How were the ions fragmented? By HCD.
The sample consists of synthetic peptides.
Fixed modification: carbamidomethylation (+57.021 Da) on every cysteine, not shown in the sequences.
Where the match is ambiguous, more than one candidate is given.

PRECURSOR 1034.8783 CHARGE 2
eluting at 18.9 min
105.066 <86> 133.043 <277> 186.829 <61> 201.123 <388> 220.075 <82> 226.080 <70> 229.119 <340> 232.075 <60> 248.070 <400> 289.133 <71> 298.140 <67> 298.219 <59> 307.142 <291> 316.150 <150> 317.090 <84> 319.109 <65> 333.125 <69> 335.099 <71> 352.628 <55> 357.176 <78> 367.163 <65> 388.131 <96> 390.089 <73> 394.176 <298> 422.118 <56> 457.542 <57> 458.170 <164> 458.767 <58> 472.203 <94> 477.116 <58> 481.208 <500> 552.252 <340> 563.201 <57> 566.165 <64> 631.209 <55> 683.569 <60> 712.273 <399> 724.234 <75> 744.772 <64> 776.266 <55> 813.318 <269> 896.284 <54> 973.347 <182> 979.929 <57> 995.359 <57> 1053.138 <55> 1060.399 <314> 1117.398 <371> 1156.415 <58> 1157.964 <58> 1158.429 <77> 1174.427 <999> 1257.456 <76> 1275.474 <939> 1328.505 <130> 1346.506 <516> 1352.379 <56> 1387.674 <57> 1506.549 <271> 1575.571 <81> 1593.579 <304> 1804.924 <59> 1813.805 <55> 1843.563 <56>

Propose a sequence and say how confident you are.
DLSCSCATGGSCTCASSCK [almost certain]

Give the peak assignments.
1174.43  y11
1275.47  y12
1346.51  y13
481.21  y4
248.07  int SC
712.27  y6
201.12  a2
1117.40  y10
552.25  y5
229.12  b2
1060.40  y9
1593.58  y15
394.18  y3
307.14  y2
133.04  immonium C(cam)
1506.55  y14
813.32  y7
973.35  y8
458.17  b4-H2O
316.15  b3
1328.51  y13-H2O
317.09  int SCS-H2O
220.08  int SC-CO
1575.57  y15-H2O
1257.46  y12-H2O
289.13  y2-H2O
335.10  int SCS
333.13  int CAT
298.14  b3-H2O
319.11  int SCA
744.77  y14-H2O^2+
232.08  int CA
1156.42  y11-H2O
422.12  int CTC
776.27  b7-H2O

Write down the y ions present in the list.
y2, y3, y4, y5, y6, y7, y8, y9, y10, y11, y12, y13, y14 and y15.

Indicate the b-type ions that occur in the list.
b2 and b3.

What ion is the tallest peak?
m/z 1174.427 corresponds to y11, i.e. the last 11 residues (GGSCTCASSCK), charge 1+.

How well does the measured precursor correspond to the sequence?
Against the calculated m/z of 1034.8785, the error is -0.2 ppm.